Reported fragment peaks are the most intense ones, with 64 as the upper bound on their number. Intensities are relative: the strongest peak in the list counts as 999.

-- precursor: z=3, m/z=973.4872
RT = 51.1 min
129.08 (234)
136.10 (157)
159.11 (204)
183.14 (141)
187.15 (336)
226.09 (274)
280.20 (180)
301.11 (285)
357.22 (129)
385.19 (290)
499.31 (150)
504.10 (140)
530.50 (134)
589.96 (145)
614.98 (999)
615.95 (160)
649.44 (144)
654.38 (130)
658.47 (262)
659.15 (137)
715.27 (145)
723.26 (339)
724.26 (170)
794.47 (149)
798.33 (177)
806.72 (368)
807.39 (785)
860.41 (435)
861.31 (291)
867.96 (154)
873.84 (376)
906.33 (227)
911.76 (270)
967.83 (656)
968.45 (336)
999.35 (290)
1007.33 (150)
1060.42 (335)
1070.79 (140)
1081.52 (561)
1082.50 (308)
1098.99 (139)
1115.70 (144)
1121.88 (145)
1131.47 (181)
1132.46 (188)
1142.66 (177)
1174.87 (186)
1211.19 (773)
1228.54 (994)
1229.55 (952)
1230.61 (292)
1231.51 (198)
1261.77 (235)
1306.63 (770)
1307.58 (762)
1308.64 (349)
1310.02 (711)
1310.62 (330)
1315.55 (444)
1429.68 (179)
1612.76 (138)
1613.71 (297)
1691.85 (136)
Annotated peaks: y3++ = 226.09; y6+ = 723.26; y7+ = 860.41; y9+ = 1060.42; y10+ = 1131.47; y11+ = 1228.54; y11++ = 614.98; y12+ = 1315.55; y12++ = 658.47; y13++ = 715.27; y15+ = 1612.76; y15++ = 806.72; y24++ = 1310.02; y24+++ = 873.84; y25+++ = 911.76; b2+ = 187.15; b3+ = 301.11; b5+ = 499.31; b9+ = 968.45; b10+ = 1081.52; b11++ = 589.96; b12+ = 1306.63; b21++ = 1098.99; a2+ = 159.11; prec-H2O+++ = 967.83; y6+ M+1 = 724.26; y7+ M+1 = 861.31; b10+ M+1 = 1082.50; y11+ M+1 = 1229.55; b12+ M+1 = 1307.58
Suggested sequence: DANPTPTRDLPQPSLSPASLHSQGFER
Match confidence: very strong
Modifications: none
Formula: C125H196N38O43
Matched intensity: 62%
Cleavages seen: 15 of 26
From protein: Oxysterol-binding protein-related protein 8 (Osbpl8, B9EJ86)
Location: 50-76
Species: Mus musculus

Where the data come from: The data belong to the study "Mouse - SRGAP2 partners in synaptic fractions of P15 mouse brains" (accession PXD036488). The sample was sourced from Mus musculus. Experimental condition: strain: Swiss; material: brain synaptic membrane fraction; time: postnatal day 15; extract: co-immunoprecipitation, on-bead tryptic digest. Cleavage enzyme: trypsin. Spectra were recorded on Orbitrap Fusion using HCD fragmentation. Fragment masses are of low resolution, good to about 0.5 m/z.